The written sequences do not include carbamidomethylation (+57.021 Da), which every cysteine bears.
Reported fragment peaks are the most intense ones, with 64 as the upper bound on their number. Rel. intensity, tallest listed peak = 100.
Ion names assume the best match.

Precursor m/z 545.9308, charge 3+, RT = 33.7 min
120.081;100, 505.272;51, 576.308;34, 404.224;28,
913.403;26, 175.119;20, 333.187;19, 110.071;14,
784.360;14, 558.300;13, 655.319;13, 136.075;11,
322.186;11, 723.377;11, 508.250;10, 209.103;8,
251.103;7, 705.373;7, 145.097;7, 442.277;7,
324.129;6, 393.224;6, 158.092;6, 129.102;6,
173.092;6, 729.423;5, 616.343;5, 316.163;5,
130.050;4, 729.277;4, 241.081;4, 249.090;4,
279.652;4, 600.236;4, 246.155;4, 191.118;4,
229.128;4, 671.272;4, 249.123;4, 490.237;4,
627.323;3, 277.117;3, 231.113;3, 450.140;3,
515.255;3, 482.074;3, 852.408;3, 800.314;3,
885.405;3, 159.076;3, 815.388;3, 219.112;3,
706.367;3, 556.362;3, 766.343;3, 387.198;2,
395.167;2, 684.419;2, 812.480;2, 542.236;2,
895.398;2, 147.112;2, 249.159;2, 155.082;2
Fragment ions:
  175.119 y1 +R
  246.155 y2 +A
  333.187 y3 +S
  404.224 y4 +A
  505.272 y5 +T
  576.308 y6 +A
  723.377 y7 +F
  322.186 b3 +IAH
  393.224 b4 +A
  508.250 b5 +D
  655.319 b6 +F
  784.360 b7 +E
  913.403 b8 +E
  158.092 y1-NH3
  229.128 y2-NH3
  316.163 y3-NH3
  387.198 y4-NH3
  558.300 y6-H2O
  279.652 y6-H2O²⁺
  490.237 b5-H2O
  766.343 b7-H2O
  895.398 b8-H2O
  627.323 a6
  885.405 a8
  145.097 internal AT-CO
  155.082 internal AT-H2O
  159.076 internal AS
  173.092 internal AT
  191.118 internal FA-CO
  209.103 internal AH
  219.112 internal FA
  249.123 internal FE-CO
  277.117 internal FE
  324.129 internal HAD
  395.167 internal AHAD
  110.071 immonium H
  120.081 immonium F
Rank 1: IAHADFEEFATASAR
Assignment confidence: very strong, 99%
Formula: C72H106N20O24
Precursor error: +1.0 ppm
Measured neutral mass: 1634.771 Da

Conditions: The proteins had been digested by trypsin. Recorded with HCD fragmentation (instrument: Q Exactive).